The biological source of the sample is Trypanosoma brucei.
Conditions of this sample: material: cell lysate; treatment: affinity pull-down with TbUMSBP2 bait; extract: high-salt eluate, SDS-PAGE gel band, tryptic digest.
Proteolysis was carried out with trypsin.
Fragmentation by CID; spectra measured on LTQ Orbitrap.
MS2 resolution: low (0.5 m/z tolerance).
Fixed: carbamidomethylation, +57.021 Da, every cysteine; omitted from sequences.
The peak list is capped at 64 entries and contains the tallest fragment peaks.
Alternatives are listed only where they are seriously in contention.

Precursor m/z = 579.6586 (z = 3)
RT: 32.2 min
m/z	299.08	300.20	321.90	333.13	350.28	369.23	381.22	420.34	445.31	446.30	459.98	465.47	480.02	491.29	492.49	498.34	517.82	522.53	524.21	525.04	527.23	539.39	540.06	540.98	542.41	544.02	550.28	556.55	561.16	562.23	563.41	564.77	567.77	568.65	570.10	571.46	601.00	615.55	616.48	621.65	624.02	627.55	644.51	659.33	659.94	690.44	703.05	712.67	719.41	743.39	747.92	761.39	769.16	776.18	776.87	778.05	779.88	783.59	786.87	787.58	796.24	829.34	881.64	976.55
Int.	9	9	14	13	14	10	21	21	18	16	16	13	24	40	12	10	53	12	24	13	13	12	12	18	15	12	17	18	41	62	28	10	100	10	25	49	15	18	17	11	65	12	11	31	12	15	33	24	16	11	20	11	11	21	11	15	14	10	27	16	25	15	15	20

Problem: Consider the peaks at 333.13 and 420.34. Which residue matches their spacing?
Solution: They sit 87.21 apart, and that matches serine (S) (residue mass 87.03).

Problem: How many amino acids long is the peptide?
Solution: 17 residues.

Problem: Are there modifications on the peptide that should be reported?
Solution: None.

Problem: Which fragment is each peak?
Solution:
* 333.13 = y3 +SVK
* 420.34 = y4 +S
* 491.29 = y5 +A
* 562.23 = y6 +A
* 690.44 = y7 +Q
* 381.22 = y8^2 +A
* 498.34 = y10^2 +SF
* 829.34 = b8
* 976.55 = b9 +F
* 524.21 = b10^2 +A
* 624.02 = b12^2 +QA
* 659.33 = b13^2 +A
* 703.05 = b14^2 +S
* 761.39 = y8 or y15^2
* 492.49 = y5+i
* 563.41 = y6+i

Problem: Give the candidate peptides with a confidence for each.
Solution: KSVLQVSSFAQAASSVK
Posterior probability: 0.99